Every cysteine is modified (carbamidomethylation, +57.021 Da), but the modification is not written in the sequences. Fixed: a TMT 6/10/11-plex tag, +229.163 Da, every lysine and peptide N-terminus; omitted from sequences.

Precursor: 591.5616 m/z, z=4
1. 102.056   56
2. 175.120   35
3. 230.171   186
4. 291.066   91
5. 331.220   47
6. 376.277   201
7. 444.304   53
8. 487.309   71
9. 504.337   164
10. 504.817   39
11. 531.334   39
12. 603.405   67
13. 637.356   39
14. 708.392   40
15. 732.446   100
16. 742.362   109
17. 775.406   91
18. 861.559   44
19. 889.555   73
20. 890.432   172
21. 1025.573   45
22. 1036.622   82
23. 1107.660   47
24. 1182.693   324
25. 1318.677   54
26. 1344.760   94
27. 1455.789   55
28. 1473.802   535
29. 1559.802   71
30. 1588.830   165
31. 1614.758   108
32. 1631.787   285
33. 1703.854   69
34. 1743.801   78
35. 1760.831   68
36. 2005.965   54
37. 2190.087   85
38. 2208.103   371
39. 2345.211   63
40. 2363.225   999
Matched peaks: 376.277: y1 +K, 504.337: y2 +Q, 603.405: y3 +V, 732.446: y4 +E, 1344.760: y9, 1473.802: y10 +E, 1588.830: y11 +D, 1703.854: y12 +D, 331.220: b1 +T, 444.304: b2 +I, 531.334: b3 +S, 775.406: b5 +ED, 890.432: b6 +D, 1631.787: b12, 1760.831: b13 +E, 487.309: y2-NH3, 1455.789: y10-H2O, 1614.758: b12-NH3, 1743.801: b13-NH3, 2363.225: prec, 102.056: Imm-E, 230.171: intact tag
Putative IDs:
#1 TISEDDERRGQDEVQK: near certain, 99%
Mods: only the fixed ones
Molecular formula: C91[13C]8H165N27[15N]2O37
Theoretical neutral mass: 2362.2130 Da
Species: Cupriavidus necator
Measured neutral mass: 2362.217 Da
Residues whose order the peaks leave open: R8-D12

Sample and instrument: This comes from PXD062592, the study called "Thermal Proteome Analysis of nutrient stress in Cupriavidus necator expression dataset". The sample derives from Cupriavidus necator H16. Sample conditions: strain: H16; material: cells. The enzyme used for digestion was trypsin. Instrument for these spectra: Q Exactive. The software merged each recognised isotope cluster into one peak at charge 1.